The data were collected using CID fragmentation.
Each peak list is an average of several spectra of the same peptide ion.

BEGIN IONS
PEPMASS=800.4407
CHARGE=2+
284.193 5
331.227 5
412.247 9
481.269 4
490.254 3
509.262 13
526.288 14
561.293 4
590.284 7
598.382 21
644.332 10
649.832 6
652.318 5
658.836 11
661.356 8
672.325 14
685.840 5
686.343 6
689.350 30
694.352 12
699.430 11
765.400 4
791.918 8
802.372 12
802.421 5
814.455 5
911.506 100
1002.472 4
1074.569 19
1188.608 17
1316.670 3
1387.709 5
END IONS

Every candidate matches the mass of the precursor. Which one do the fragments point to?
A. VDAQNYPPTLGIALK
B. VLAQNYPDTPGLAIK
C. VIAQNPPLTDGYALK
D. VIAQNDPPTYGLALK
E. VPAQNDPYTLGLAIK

B.

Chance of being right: 0.99
Annotated peaks:
- b3, 284.193
- y3, 331.227
- b4, 412.247
- b5-NH3, 509.262
- b5, 526.288
- y6, 598.382
- y12-H2O²⁺, 649.832
- y12²⁺, 658.836
- a6, 661.356
- b6-NH3, 672.325
- y13-NH3²⁺, 685.840
- y13-NH3²⁺ M+1, 686.343
- b6, 689.350
- y13²⁺, 694.352
- y7, 699.430
- p-NH3²⁺, 791.918
- y8, 814.455
- y9, 911.506
- b9, 1002.472
- y10, 1074.569
- y11, 1188.608
- y12, 1316.670
- y13, 1387.709